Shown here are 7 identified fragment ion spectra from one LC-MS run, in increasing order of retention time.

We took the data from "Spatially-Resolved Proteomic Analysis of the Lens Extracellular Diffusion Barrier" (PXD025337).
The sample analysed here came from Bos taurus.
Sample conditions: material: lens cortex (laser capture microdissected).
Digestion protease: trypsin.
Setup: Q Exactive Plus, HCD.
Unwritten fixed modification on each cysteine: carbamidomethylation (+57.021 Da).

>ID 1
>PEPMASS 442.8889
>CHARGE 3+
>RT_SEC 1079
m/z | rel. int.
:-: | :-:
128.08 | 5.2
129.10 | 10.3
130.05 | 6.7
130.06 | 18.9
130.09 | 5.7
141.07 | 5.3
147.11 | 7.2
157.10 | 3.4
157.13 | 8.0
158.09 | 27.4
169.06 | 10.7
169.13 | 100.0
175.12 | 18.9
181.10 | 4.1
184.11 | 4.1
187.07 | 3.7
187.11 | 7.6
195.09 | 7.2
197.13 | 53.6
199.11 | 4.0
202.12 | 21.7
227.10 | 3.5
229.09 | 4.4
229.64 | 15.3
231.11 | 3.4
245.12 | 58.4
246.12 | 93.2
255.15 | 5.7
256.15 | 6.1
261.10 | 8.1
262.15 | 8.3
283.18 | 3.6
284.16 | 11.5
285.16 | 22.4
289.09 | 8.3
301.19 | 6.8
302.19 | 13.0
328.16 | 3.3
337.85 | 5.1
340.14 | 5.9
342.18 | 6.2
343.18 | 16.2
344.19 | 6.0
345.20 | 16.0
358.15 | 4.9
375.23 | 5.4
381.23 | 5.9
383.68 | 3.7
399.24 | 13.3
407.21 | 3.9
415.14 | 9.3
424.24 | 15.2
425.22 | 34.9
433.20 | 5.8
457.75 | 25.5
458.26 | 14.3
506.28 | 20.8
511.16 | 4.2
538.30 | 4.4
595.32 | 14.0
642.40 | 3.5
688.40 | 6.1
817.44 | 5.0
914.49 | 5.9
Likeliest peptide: EGEPPEGKGEGLK
Estimated confidence: probable, 90%
Modifications: none
Elemental formula: C56H91N15O22
Bond coverage: 6 of 12
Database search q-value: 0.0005
Order not fixed by the main ion series: E1-G2, G7-L12
What each peak is: 457.75 [y9++], 506.28 [y10++], 169.06 [b2-H2O+], 129.10 [y1-H2O+], 147.11 [y1+], 688.40 [y7+], 914.49 [y9+], 130.09 [y1-NH3+], 337.85 [y10+++], 817.44 [y8+], 187.07 [b2+]

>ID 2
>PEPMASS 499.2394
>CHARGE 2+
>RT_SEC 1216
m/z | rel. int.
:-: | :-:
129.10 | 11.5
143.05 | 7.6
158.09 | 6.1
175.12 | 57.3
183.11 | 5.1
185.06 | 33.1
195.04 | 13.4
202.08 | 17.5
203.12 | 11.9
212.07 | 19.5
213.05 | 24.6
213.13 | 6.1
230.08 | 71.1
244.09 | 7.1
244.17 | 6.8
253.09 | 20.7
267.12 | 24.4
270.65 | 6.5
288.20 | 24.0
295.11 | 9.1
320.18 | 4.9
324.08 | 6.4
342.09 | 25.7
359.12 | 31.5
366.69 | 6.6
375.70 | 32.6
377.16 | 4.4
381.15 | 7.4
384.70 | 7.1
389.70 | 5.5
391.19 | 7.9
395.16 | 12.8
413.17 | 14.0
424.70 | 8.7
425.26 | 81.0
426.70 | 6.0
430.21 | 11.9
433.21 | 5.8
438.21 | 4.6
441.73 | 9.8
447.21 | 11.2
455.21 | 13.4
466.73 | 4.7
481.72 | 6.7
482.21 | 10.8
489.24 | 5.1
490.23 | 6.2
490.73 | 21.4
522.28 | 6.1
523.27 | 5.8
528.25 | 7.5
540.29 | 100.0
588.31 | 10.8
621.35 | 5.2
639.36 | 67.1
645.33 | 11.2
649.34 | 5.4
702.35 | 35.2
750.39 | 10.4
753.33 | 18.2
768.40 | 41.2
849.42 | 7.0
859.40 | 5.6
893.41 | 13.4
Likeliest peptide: DNEVDHIR
Estimated confidence: secure, 99%
Modifications: none
Elemental formula: C40H64N14O16
Bond coverage: 7 of 7
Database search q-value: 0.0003
Order not fixed by the main ion series: none
What each peak is: 540.29 [y4+], 425.26 [y3+], 230.08 [b2+], 639.36 [y5+], 175.12 [y1+], 768.40 [y6+], 375.70 [y6-H2O++], 359.12 [b3+], 342.09 [b3-NH3+], 213.05 [b2-NH3+], 288.20 [y2+], 490.73 [parent-NH3++], 253.09 [int(DH)], 212.07 [b2-H2O+], 202.08 [a2+], 750.39 [y6-H2O+], 441.73 [y7++], 244.09 [int(NE)], 384.70 [y6++], 270.65 [y4++], 490.23 [parent-H2O++], 158.09 [y1-NH3+], 522.28 [y4-H2O+], 433.21 [y7-NH3++], 621.35 [y5-H2O+], 320.18 [y5++]

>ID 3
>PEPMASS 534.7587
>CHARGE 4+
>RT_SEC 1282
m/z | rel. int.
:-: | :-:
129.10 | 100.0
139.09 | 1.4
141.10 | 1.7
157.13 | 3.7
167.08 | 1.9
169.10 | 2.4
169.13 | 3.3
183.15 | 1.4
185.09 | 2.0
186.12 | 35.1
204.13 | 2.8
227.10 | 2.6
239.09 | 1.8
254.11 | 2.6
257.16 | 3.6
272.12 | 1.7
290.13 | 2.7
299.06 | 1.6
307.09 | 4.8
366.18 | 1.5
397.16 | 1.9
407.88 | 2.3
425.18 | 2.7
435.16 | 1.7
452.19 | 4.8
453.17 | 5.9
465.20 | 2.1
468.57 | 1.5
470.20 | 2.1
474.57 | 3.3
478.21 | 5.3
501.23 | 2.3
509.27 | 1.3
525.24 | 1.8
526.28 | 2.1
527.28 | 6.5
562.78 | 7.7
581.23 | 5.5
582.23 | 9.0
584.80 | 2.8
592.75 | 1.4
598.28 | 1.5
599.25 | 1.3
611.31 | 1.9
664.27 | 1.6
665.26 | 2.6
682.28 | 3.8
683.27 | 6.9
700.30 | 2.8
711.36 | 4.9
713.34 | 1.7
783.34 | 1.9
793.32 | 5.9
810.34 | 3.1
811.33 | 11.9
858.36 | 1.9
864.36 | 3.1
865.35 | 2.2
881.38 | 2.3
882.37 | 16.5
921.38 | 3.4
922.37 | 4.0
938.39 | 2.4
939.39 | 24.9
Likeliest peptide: EDGLKEEGGPPEGKGEPPEGK
Estimated confidence: probable, 90%
Modifications: none
Elemental formula: C90H142N24O36
Bond coverage: 5 of 20
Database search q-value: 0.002
Order not fixed by the main ion series: E1-G9, P11-K14, G15-E16, P17-E19, G20-K21
What each peak is: 129.10 [y1-H2O+], 186.12 [y2-H2O+], 562.78 [y11++], 527.28 [y5+], 204.13 [y2+], 407.88 [y12+++], 611.31 [y12++], 713.34 [y7+], 509.27 [y5-H2O+]

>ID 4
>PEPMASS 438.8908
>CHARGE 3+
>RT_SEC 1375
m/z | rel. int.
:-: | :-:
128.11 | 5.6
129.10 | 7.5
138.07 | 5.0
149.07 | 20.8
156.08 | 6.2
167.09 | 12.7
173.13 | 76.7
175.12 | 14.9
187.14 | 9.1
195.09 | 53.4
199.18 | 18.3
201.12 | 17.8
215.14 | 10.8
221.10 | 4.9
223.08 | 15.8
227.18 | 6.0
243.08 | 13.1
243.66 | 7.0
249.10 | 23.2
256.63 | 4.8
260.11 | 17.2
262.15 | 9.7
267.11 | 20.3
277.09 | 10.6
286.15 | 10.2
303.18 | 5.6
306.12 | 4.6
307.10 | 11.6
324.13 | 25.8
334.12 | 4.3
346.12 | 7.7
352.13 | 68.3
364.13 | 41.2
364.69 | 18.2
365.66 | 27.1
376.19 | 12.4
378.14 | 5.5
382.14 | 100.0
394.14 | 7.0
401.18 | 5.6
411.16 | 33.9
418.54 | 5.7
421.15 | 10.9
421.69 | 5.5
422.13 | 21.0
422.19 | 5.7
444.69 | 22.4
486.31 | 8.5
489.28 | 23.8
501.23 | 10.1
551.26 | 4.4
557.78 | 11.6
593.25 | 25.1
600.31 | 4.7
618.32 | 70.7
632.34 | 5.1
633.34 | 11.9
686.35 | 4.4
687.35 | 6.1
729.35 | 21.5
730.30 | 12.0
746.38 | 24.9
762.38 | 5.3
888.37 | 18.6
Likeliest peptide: TVLISAHGNSCR
Estimated confidence: secure, 99%
Modifications: only the fixed ones
Elemental formula: C53H91N19O18S
Bond coverage: 7 of 11
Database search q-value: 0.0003
Order not fixed by the main ion series: T1-V2, G8-C11
What each peak is: 173.13 [a2+], 365.66 [y6++], 593.25 [y5+], 444.69 [y8++], 888.37 [y8+], 201.12 [b2+], 175.12 [y1+], 730.30 [y6+], 557.78 [y10++], 501.23 [y9++], 401.18 [y7++]

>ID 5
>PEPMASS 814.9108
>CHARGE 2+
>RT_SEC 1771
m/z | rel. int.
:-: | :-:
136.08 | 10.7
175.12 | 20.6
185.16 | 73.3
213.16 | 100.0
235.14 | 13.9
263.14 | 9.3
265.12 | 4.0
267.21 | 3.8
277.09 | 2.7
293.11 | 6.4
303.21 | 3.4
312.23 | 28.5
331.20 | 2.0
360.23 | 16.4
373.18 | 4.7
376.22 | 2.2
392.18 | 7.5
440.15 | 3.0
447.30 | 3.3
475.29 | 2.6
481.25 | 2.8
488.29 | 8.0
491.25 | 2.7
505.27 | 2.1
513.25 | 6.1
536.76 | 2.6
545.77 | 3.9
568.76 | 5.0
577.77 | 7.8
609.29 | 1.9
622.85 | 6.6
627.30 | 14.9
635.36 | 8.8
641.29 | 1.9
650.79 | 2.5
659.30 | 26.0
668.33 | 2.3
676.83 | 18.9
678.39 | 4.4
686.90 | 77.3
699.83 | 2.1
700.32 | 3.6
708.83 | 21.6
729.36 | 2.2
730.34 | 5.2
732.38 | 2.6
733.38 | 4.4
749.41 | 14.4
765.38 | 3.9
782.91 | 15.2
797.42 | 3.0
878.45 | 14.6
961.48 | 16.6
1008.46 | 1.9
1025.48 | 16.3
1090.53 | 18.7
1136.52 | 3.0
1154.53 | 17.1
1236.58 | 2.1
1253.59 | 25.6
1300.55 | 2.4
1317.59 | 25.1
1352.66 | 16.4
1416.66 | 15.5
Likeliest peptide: VIVYEM(ox)ENFQGKR
Estimated confidence: secure, 99%
Modifications: oxidation on M6
Elemental formula: C72H113N19O22S
Bond coverage: 12 of 12
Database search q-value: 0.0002
Order not fixed by the main ion series: none
What each peak is: 213.16 [b2+], 185.16 [a2+], 312.23 [b3+], 659.30 [y10++], 1253.59 [y10-CH4SO+], 1317.59 [y10+], 708.83 [y11++], 175.12 [y1+], 676.83 [y11-CH4SO++], 1090.53 [y9-CH4SO+], 1154.53 [y9+], 961.48 [y8-CH4SO+], 1352.66 [y11-CH4SO+], 360.23 [y3+], 1025.48 [y8+], 1416.66 [y11+], 782.91 [parent-CH4SO++], 627.30 [y10-CH4SO++], 878.45 [y7+], 749.41 [y6+], 235.14 [int(VY-CO)], 136.08 [imm. Y], 263.14 [int(VY)], 635.36 [y5+], 488.29 [y4+], 577.77 [y9++], 392.18 [int(VYE)], 293.11 [int(YE)], 513.25 [y8++], 568.76 [y9-H2O++], 733.38 [y12-CH4SO++], 265.12 [int(YE-CO)], 545.77 [y9-CH4SO++], 765.38 [y12++], 700.32 [y11-NH3++], 303.21 [y2+], 447.30 [a4+], 440.15 [int(YEM(ox))], 1136.52 [y9-H2O+], 481.25 [y8-CH4SO++], 277.09 [int(EM(ox))], 732.38 [y6-NH3+], 475.29 [b4+], 376.22 [int(IVY)], 699.83 [y11-H2O++], 505.27 [int(IVYE)], 1008.46 [y8-NH3+]

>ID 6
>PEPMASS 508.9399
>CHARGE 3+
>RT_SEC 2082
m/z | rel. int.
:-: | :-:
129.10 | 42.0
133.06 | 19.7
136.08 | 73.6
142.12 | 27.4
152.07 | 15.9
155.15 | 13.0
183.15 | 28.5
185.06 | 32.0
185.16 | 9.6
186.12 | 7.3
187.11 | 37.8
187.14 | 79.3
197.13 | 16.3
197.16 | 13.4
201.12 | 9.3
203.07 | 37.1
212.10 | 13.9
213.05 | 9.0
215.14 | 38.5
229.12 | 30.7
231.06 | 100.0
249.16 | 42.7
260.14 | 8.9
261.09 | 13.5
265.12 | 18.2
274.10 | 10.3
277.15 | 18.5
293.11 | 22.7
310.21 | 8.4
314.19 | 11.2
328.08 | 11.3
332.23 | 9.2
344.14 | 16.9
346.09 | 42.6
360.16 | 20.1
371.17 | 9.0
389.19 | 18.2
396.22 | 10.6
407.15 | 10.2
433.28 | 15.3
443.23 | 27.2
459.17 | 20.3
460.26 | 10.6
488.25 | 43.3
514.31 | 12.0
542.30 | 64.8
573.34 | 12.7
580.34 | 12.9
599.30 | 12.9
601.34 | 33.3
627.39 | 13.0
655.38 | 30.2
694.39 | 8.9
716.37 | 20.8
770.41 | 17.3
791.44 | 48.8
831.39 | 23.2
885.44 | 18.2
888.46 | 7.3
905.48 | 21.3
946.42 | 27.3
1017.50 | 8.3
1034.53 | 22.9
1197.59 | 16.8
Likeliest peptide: ITLYENPNFTGKK
Estimated confidence: secure, 99%
Modifications: none
Elemental formula: C70H109N17O21
Bond coverage: 9 of 12
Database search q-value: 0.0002
Order not fixed by the main ion series: I1-T2, G11-K13
What each peak is: 187.14 [a2+], 136.08 [imm. Y], 791.44 [y7+], 129.10 [y1-H2O+], 215.14 [b2+], 1034.53 [y9+], 905.48 [y8+], 716.37 [b6-H2O+], 1197.59 [y10+], 197.13 [b2-H2O+], 433.28 [y4+], 580.34 [y5+], 599.30 [y10++], 396.22 [y7++], 407.15 [int(YEN)], 332.23 [y3+], 694.39 [y6+], 310.21 [b3-H2O+], 1017.50 [y9-NH3+], 888.46 [y8-NH3+]

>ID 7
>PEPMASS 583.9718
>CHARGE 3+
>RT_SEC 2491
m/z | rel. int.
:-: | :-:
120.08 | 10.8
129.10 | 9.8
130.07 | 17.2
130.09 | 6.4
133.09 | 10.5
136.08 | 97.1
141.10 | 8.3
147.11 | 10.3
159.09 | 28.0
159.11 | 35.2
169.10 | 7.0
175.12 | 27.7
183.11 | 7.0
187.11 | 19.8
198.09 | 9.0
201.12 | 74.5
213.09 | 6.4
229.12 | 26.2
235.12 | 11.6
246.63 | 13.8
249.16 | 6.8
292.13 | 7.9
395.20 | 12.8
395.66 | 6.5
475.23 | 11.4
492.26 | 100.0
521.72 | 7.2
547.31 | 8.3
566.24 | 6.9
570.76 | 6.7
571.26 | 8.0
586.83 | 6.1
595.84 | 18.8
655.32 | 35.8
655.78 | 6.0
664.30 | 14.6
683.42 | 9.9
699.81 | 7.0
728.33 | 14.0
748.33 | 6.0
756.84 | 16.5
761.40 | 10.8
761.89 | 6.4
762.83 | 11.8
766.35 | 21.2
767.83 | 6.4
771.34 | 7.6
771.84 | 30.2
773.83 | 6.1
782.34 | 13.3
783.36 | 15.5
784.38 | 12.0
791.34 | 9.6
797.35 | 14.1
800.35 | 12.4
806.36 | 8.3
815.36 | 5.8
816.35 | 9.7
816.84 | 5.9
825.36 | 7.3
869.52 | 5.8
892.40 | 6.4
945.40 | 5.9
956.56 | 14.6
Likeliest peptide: DLAMEPHSSVGPLQLR
Estimated confidence: probable, 90%
Modifications: none
Elemental formula: C75H124N22O24S
Bond coverage: 7 of 15
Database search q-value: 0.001
Order not fixed by the main ion series: D1-L2, A3-E5, S9-V10, G11-L15
What each peak is: 201.12 [a2+], 175.12 [y1+], 229.12 [b2+], 595.84 [y11++], 956.56 [y9+], 761.40 [y14++], 683.42 [y6+], 547.31 [y10++], 586.83 [y11-H2O++], 869.52 [y8+]